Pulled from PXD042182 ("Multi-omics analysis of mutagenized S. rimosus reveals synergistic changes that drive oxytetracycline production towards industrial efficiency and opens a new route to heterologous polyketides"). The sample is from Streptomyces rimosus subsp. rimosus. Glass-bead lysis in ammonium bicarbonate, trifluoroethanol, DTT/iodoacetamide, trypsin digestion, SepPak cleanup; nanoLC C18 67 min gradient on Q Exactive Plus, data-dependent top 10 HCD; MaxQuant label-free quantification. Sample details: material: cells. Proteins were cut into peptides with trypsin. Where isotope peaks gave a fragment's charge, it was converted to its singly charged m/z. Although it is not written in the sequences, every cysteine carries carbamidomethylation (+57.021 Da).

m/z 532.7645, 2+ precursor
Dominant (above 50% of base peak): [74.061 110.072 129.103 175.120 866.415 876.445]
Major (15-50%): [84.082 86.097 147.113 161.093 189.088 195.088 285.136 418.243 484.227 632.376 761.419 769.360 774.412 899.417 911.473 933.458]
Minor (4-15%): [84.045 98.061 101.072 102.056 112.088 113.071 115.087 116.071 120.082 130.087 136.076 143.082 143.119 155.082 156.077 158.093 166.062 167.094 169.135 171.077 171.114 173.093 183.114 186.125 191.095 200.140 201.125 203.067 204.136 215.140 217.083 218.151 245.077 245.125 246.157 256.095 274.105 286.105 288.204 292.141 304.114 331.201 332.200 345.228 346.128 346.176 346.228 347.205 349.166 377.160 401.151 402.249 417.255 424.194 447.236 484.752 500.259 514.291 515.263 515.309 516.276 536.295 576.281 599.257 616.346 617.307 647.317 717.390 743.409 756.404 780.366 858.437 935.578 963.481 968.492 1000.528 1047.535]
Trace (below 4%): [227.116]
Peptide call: TSDETLATAR (confidence 0.99)
Modifications: none | Chemical formula: C42H73N13O19 | Theoretical neutral mass: 1063.5146 Da
What each peak is:
- y1+ +R, 175.120
- y2+ +A, 246.157
- y3+ +T, 347.205
- y4+ +A, 418.243
- y6+ +TL, 632.376
- y7+ +E, 761.419
- y8+ +D, 876.445
- y9+ +S, 963.481
- b2+ +TS, 189.088
- b3+ +D, 304.114
- y1-NH3+, 158.093
- y7-H2O+, 743.409
- y8-H2O+, 858.437
- b2-H2O+, 171.077
- b3-H2O+, 286.105
- a1+, 74.061
- a2+, 161.093
- internal DET, 346.128
- imm(E-H2O), 84.045
- imm(L/I), 86.097
- imm(E), 102.056
- imm(R-NH3), 112.088